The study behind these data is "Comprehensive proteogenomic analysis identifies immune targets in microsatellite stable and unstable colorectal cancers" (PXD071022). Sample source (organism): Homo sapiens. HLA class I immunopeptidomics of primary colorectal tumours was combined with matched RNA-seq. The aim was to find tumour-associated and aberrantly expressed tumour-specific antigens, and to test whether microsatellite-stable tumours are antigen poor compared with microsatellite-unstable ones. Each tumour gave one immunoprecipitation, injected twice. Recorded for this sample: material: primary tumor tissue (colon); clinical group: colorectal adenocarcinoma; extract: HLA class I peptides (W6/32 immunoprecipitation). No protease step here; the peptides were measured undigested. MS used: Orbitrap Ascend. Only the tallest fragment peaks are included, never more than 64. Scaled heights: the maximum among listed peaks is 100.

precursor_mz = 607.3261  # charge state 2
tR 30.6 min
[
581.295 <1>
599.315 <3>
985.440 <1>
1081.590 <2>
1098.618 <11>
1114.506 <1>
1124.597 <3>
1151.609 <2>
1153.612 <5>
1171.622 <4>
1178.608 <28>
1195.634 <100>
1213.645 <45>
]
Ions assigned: y8 1098.618, b8 1124.597, y8-17 1081.590, p 1213.645
First choice: DRYRRIYTA (confidence 90%)
Monoisotopic mass: 1212.6364 Da; Error: +1.1 ppm; Matched intensity: 30%; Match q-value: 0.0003; Source protein: E3 ubiquitin-protein ligase MYCBP2 (MYCBP2, O75592); Species: Homo sapiens; Precursor neutral mass: 1212.638 Da; Residues whose order the peaks leave open: R2-T8